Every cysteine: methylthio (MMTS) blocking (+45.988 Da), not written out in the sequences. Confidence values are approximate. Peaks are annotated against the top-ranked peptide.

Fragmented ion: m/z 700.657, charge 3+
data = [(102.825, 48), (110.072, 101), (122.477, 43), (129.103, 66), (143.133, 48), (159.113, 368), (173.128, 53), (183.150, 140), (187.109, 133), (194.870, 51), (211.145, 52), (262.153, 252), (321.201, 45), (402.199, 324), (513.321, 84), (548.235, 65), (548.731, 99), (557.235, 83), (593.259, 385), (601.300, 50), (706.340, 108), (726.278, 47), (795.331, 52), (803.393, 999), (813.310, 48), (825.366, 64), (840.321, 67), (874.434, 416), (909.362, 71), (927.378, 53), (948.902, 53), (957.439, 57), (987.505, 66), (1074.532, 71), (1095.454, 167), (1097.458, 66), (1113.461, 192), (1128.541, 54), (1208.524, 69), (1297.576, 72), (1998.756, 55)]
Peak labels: y2 +SR at 262.153, y5 +SED at 593.259, y6 +I at 706.340, y7 +P at 803.393, y7²⁺ at 402.199, y8 +A at 874.434, y9 +I at 987.505, y10 +S at 1074.532, y18²⁺ at 957.439, b2 +SV at 187.109, b8 at 825.366, b11 +SNS at 1113.461, b11²⁺ at 557.235, b13 +IA at 1297.576, b11-H2O at 1095.454, b11-H2O²⁺ at 548.235, b11-NH3²⁺ at 548.731, b12-H2O at 1208.524, a2 at 159.113, int. PI-CO at 183.150, int. PI at 211.145, immonium H at 110.072
Proposed sequence: SVNSDGHQSNSIAPISEDSR [probable, 90%]
Theoretical neutral mass: 2098.9516 Da
Explained intensity: 80%
Bonds covered: 9 of 19
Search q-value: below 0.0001
Species: Saccharomyces cerevisiae
Measured neutral mass: 2098.949 Da

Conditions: The sample material stems from Saccharomyces cerevisiae. Sample conditions: material: mitochondria; method: Orbitrap Exploris 480, DDA positive mode. enzyme=trypsin.